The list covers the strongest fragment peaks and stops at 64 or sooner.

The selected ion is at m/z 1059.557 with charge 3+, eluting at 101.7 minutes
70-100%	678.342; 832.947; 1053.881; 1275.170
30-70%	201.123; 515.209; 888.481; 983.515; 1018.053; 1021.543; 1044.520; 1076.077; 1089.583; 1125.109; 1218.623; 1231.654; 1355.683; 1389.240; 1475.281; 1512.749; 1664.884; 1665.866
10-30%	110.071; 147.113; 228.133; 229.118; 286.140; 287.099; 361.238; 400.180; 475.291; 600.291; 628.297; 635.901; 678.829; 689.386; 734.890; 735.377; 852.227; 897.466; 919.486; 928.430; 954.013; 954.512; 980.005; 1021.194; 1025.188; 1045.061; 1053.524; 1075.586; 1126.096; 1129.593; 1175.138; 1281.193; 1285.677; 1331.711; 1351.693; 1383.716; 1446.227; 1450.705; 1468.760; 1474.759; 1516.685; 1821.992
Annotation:
- y1 +K, 147.113
- y3 +TL, 361.238
- y4 +N, 475.291
- y6 +VD, 689.386
- y8 +ET, 919.486
- y10 +GL, 1089.583
- y11 +E, 1218.623
- y12 +H, 1355.683
- y12(2+), 678.342
- y13 +L, 1468.760
- y13(2+), 734.890
- y15 +PV, 1664.884
- y15(2+), 832.947
- y16(2+) +E, 897.466
- y17(2+) +L, 954.013
- y18(2+) +K, 1018.053
- y19(2+) +D, 1075.586
- y20(2+) +V, 1125.109
- y22(2+) +NV, 1231.654
- y23(2+) +S, 1275.170
- y24(2+) +L, 1331.711
- y25(2+) +D, 1389.240
- y26(2+) +N, 1446.227
- y27(2+) +G, 1474.759
- y27(3+), 983.515
- b2 +N(+0.98)L, 229.118
- b3 +G, 286.140
- b4 +N, 400.180
- b5 +D, 515.209
- b6 +L, 628.297
- b9 +SNV, 928.430
- b13, 1383.716
- b14 +E, 1512.749
- b17 +PVL, 1821.992
- b18(2+) +H, 980.005
- b19(2+) +E, 1044.520
- b21(2+) +GL, 1129.593
- b25(2+), 1351.693
- b24-NH3(2+), 1285.677
- b27-NH3(2+), 1450.705
- a2, 201.123
- precursor-NH3(3+), 1053.881
- int. GND, 287.099
- H immonium, 110.071
- y17(2+)+i, 954.512
Best match: N(+0.98)LGNDLSNVVDKLEPVLHEGLETVDNTLK (85%)
Elemental formula: C137H226N36O50 | Monoisotopic mass: 3175.6249 Da | Intensity explained: 78% | Backbone bonds with an ion: 21 of 28 | Protein: BPI fold-containing family A member 2 (BPIFA2, Q96DR5) | Protein's organism: Homo sapiens

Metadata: Derived from Homo sapiens. The method of fragmentation was HCD.